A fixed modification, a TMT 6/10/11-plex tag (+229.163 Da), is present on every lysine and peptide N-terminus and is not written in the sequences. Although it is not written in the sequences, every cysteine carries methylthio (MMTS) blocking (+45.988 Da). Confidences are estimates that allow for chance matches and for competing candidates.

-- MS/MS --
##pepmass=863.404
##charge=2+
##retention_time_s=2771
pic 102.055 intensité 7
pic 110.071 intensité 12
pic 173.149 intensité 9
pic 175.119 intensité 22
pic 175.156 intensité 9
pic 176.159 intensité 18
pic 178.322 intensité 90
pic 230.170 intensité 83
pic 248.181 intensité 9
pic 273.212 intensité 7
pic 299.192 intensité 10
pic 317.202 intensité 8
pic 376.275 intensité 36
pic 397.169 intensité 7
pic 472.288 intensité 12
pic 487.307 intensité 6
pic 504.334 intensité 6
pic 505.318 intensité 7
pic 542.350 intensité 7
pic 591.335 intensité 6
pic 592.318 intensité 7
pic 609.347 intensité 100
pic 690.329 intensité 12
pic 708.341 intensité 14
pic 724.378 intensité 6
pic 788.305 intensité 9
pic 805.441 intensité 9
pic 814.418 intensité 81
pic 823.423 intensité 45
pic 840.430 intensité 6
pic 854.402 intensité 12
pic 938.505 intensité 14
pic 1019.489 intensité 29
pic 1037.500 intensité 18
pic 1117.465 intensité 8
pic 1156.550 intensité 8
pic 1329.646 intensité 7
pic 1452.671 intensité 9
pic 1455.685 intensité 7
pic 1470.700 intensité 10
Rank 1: S(ph)FEDLTDHPVTR (very high)
Mods: phosphorylation on S1 | Formula: C69[13C]4H114N18[15N]O27P | Theoretical neutral mass: 1724.7974 Da | Matched intensity: 56% | Backbone bonds with an ion: 6 of 11 | Protein's organism: Mus musculus | Neutral mass: 1724.793 Da | Order not shown by the fragments: F2-D4, L5-T6, P9-T11
Fragment ions: 102.055 = immonium E | 110.071 = immonium H | 175.119 = y1 | 230.170 = intact tag | 397.169 = b1 | 472.288 = y4 | 591.335 = y5-H2O | 592.318 = y5-NH3 | 609.347 = y5 | 690.329 = b4-H3PO4 | 724.378 = y6 | 788.305 = b4 | 814.418 = precursor-H3PO4^2 | 854.402 = precursor-H2O^2 | 938.505 = y8 | 1019.489 = b7-H3PO4 | 1117.465 = b7 | 1156.550 = b8-H3PO4 | 1329.646 = y11

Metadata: Derived from Mus musculus. Sample details: strain: C57BL/6J; material: quadriceps muscle; extract: TiO2 phosphopeptide enrichment (acetyl-lysine flow-through); sex: female; mixed groups: young, aged, aged + Corylin, pooled reference. Proteins were digested with trypsin. Recorded on Orbitrap Fusion Lumos.